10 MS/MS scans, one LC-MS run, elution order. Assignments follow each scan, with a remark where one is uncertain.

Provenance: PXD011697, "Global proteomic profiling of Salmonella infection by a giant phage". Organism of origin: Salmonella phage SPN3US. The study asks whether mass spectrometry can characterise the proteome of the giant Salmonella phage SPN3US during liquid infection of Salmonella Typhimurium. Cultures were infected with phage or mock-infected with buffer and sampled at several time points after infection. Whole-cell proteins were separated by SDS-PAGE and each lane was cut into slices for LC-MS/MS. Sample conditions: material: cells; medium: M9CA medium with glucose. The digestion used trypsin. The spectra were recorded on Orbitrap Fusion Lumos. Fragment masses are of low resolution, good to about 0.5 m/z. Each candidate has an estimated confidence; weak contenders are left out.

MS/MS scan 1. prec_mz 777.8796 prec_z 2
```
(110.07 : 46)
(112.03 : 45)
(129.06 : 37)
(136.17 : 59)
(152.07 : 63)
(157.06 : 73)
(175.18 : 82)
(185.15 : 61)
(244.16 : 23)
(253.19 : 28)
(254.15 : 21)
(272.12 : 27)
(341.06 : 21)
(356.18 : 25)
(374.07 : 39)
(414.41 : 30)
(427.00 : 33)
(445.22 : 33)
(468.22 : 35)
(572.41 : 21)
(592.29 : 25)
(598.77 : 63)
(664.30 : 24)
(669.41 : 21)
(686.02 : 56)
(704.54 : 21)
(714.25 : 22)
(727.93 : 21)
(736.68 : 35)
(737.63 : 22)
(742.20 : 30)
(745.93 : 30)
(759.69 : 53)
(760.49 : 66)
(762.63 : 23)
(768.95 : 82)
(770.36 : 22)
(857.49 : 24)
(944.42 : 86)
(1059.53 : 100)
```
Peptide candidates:
1. AISSHDSSTN[-17.0265]GLINR - 0.65
2. AISSHDSSTNGLIN[-17.0265]R - 0.05
3. something else - 0.30
Interpreted peaks, taking the likeliest candidate: 110.07 (H immonium) | 157.06 (a2 or y1-H2O) | 175.18 (y1) | 185.15 (b2) | 244.16 (a3) | 272.12 (b3 or y2-NH3) | 572.41 (y5) | 598.77 (y11++) | 669.41 (y6) | 686.02 (y13++) | 768.95 (precursor-H2O++) | 770.36 (y7) | 857.49 (y8) | 944.42 (y9) | 1059.53 (y10)

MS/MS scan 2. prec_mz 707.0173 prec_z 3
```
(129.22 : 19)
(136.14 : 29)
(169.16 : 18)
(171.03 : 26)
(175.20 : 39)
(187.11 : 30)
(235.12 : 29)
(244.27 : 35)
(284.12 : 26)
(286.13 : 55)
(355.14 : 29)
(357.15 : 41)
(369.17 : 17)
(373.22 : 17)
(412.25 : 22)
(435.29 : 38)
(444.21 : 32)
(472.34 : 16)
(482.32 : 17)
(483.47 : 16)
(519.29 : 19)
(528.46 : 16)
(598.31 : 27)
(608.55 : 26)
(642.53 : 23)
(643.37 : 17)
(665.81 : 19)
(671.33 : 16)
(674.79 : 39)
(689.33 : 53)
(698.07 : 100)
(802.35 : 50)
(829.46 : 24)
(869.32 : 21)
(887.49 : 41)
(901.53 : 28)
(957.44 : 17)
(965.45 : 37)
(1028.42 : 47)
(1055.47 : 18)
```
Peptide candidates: no confident match

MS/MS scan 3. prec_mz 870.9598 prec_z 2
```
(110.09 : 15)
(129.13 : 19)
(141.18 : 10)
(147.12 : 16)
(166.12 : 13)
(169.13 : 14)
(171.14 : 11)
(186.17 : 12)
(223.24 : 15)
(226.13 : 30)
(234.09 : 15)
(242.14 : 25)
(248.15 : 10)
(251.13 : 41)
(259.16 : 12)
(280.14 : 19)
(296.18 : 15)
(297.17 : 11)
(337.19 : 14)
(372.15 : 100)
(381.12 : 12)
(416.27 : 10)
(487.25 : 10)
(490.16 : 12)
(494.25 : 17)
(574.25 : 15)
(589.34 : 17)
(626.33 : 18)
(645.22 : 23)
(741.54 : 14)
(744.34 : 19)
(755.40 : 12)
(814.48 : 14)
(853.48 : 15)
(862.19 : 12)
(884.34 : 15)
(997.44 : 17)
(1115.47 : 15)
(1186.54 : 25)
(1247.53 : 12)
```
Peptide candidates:
1. GAIQK[+57.0215]AEEIVASDPQK - 0.70
2. something else - 0.30
Interpreted peaks: 129.13 (b2 or y1-H2O) | 147.12 (y1) | 242.14 (b3) | 372.15 (y3) | 487.25 (y4) | 494.25 (y9++) | 574.25 (y5) | 626.33 (b6) | 645.22 (y6) | 744.34 (y7) | 755.40 (b7) | 862.19 (precursor-H2O++) | 884.34 (b8) | 997.44 (b9) | 1115.47 (y10) | 1186.54 (y11)

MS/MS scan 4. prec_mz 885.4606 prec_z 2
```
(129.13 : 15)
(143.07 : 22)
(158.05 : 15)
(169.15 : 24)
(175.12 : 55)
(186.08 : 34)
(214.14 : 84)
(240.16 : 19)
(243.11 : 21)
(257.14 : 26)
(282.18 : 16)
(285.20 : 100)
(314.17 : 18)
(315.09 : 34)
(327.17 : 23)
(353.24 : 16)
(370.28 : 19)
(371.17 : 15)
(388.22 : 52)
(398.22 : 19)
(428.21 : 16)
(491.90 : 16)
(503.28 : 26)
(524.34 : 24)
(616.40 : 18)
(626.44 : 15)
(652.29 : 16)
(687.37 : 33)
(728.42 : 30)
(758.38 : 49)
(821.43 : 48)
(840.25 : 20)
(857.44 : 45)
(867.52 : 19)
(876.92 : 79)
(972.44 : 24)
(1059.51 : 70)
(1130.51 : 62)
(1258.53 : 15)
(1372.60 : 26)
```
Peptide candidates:
1. AAAAINQASDVAALDNVR - 0.99
Elemental formula: C73H124N24O27
Bond coverage: 15 of 17
Specificity: one end was not made by the enzyme
Interpreted peaks: 143.07 (b2) | 158.05 (y1-NH3) | 175.12 (y1) | 186.08 (a3) | 214.14 (b3) | 257.14 (a4 or y2-NH3) | 285.20 (b4) | 370.28 (a5) | 388.22 (y3) | 398.22 (b5) | 503.28 (y4) | 616.40 (y5) | 687.37 (y6) | 758.38 (y7) | 857.44 (y8) | 876.92 (precursor-H2O++) | 972.44 (y9) | 1059.51 (y10) | 1130.51 (y11) | 1258.53 (y12) | 1372.60 (y13)

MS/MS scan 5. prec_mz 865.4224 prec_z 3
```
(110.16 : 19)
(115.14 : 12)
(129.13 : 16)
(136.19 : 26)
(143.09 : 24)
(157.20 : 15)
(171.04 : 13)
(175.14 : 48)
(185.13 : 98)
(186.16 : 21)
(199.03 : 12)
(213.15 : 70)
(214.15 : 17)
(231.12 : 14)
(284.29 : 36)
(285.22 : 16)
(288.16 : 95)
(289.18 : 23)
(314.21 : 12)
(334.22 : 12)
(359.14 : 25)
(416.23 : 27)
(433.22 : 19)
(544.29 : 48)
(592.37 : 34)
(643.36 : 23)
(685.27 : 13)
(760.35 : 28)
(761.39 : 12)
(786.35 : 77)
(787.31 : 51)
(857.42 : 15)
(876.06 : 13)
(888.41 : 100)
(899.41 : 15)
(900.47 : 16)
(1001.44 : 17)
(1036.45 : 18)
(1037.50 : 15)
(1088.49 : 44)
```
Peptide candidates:
1. VIAAGN[+0.9840]GC[+57.0215]TDDLQLEHLPANTDIR - 0.65
2. VIAAGNGC[+57.0215]TDDLQLEHLPAN[+0.9840]TDIR - 0.10
3. VIAAGNGC[+57.0215]TDDLQ[+0.9840]LEHLPANTDIR - 0.05
4. something else - 0.20
Interpreted peaks, taking the likeliest candidate: 110.16 (H immonium) | 175.14 (y1) | 185.13 (a2) | 213.15 (b2) | 284.29 (b3) | 288.16 (y2) | 760.35 (y13++) | 786.35 (y7) | 787.31 (y7 isotope) | 899.41 (y8) | 1036.45 (y9)

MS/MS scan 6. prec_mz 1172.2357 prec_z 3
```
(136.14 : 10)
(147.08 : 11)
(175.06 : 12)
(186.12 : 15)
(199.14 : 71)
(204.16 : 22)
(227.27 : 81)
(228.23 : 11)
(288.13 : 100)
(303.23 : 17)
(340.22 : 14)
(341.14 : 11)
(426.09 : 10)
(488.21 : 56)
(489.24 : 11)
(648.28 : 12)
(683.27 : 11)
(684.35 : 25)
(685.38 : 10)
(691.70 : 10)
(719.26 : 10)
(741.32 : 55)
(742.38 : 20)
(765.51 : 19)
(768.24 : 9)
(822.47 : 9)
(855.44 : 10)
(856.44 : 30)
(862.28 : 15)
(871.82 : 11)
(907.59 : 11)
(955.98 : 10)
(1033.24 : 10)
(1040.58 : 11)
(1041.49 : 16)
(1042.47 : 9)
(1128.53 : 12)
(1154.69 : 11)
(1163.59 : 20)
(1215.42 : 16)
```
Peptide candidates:
1. LILPDQGLHVDGGQYDM[+15.9949]VNAFSSGQN[+0.9840]GPVGQVGK - 0.85
2. something else - 0.15
Elemental formula: C152H236N42O52S
Bond coverage: 11 of 33
From protein: Putative virion structural protein 24 (SPN3US_0255, G5DEZ8)
Interpreted peaks: 136.14 (Y immonium) | 147.08 (y1) | 186.12 (y2-H2O) | 199.14 (a2) | 204.16 (y2) | 227.27 (b2) | 303.23 (y3) | 340.22 (b3) | 488.21 (y5) | 489.24 (y5 isotope) | 684.35 (y7) | 685.38 (y7 isotope) | 741.32 (y8) | 742.38 (y8 isotope) | 822.47 (a8) | 856.44 (y9) | 1041.49 (y11) | 1042.47 (y11 isotope) | 1128.53 (y12) | 1215.42 (y13 or y24++)

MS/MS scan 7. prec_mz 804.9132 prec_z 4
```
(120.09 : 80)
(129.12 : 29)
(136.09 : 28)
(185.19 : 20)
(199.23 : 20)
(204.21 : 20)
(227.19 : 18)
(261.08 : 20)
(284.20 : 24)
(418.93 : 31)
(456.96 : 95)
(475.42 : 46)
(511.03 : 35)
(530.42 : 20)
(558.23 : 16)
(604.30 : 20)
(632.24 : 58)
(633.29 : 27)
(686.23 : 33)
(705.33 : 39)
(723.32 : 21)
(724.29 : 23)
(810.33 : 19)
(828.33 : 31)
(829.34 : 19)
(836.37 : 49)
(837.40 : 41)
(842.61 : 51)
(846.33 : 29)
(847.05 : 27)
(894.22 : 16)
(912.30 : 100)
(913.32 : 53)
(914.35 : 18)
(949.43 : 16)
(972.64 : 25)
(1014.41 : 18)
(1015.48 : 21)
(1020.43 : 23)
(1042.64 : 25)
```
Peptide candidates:
1. GSERPPVLLALDYN[+0.9840]PTGDKDAPVYAC[+57.0215]LVGK - 0.55
2. GSERPPVLLALDYNPTGDKDAPVYAC[+57.0215]LVGK isolated at M+1 - 0.05
3. something else - 0.40
Interpreted peaks, taking the likeliest candidate: 129.12 (y1-H2O) | 136.09 (Y immonium) | 204.21 (y2) | 418.93 (b8++) | 475.42 (b9++) | 511.03 (b10++) | 705.33 (b7-H2O) | 723.32 (b7) | 810.33 (y7) | 836.37 (b8) | 846.33 (y16++) | 949.43 (b9) | 1020.43 (b10) | 1042.64 (y19++)

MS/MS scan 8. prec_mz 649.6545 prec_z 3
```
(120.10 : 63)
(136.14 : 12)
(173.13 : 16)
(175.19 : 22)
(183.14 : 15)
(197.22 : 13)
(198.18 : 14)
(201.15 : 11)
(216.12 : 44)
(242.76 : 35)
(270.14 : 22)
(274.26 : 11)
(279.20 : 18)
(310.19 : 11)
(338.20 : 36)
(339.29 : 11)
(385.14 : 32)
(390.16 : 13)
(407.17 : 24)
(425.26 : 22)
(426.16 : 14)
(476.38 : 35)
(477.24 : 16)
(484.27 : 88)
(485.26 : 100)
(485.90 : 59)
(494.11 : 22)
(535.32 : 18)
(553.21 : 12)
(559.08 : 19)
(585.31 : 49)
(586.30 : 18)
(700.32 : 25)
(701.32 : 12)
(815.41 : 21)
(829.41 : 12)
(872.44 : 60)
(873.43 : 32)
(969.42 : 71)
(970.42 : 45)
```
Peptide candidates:
1. ELLS[-18.0106]QYDFPGDDTPIVR - 0.35
2. E[-18.0106]LLSQYDFPGDDTPIVR - 0.35
3. ELLSQYD[-18.0106]FPGDDTPIVR - 0.15
4. something else - 0.15
Interpreted peaks, taking the likeliest candidate: 120.10 (F immonium) | 136.14 (Y immonium) | 175.19 (y1) | 242.76 (y4++) | 274.26 (y2) | 338.20 (b3-H2O) | 407.17 (b4-H2O) | 425.26 (b4) | 484.27 (y4) | 485.26 (y9++) | 535.32 (b5-H2O) | 553.21 (b5) | 559.08 (y10++) | 585.31 (y5) | 586.30 (y5 isotope) | 700.32 (y6) | 701.32 (y6 isotope) | 815.41 (y7) | 872.44 (y8) | 873.43 (y8 isotope) | 969.42 (y9) | 970.42 (y9 isotope)

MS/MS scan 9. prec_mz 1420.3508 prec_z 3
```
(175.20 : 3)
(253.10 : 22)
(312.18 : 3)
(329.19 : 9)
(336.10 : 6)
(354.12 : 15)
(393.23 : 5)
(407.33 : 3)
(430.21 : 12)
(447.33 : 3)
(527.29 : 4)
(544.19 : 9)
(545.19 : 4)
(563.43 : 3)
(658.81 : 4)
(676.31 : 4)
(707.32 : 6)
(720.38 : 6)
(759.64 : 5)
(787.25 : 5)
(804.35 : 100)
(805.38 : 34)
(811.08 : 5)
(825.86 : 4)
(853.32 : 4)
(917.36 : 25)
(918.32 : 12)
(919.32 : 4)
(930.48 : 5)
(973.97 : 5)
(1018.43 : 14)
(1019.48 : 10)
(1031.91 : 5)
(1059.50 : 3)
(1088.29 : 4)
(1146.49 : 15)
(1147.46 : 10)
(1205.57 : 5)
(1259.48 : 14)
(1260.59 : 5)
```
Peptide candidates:
1. DHTPLRPLEEEW[+31.9898]IGQLDNM[+15.9949]SVYDNVIQTLPYNTGPR - 0.80
2. something else - 0.20
Interpreted peaks: 175.20 (y1) | 253.10 (b2) | 312.18 (y3-NH3) | 329.19 (y3) | 336.10 (b3-H2O) | 354.12 (b3) | 430.21 (y4) | 527.29 (y5-NH3) | 544.19 (y5) | 545.19 (y5 isotope) | 707.32 (y6) | 720.38 (b6) | 787.25 (y7-NH3) | 804.35 (y7) | 805.38 (y7 isotope) | 853.32 (b14++) | 917.36 (y8) | 918.32 (y8 isotope) | 930.48 (b8) | 973.97 (b16++) | 1018.43 (y9) | 1019.48 (y9 isotope) | 1059.50 (b9) | 1146.49 (y10) | 1147.46 (y10 isotope) | 1205.57 (b20++) | 1259.48 (y11) | 1260.59 (y11 isotope)

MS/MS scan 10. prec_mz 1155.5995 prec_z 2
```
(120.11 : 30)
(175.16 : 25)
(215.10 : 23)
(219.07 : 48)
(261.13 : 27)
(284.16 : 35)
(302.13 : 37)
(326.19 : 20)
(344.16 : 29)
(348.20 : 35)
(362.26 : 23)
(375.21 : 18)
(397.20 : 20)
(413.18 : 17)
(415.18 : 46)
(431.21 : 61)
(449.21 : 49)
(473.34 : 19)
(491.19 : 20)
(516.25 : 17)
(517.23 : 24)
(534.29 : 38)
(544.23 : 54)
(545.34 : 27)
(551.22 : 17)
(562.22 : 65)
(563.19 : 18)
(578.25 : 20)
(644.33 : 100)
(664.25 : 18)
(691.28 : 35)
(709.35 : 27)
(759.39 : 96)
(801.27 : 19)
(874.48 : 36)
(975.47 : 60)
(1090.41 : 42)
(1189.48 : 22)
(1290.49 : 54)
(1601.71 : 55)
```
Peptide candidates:
1. FAETLFPTITVDTN[+0.9840]DVGITVR - 0.98
Elemental formula: C104H164N24O35
Bond coverage: 15 of 20
From protein: Putative major capsid protein (SPN3US_0075, G5DEG8)
Interpreted peaks: 175.16 (y1) | 219.07 (b2) | 348.20 (b3) | 375.21 (y3) | 431.21 (b4-H2O) | 449.21 (b4) | 534.29 (a5) | 544.23 (b5-H2O) | 545.34 (y5) | 562.22 (b5) | 563.19 (b5 isotope) | 644.33 (y6) | 691.28 (b6-H2O) | 709.35 (b6) | 759.39 (y7) | 801.27 (y15++) | 874.48 (y8) | 975.47 (y9) | 1090.41 (y10) | 1189.48 (y11) | 1290.49 (y12) | 1601.71 (y15)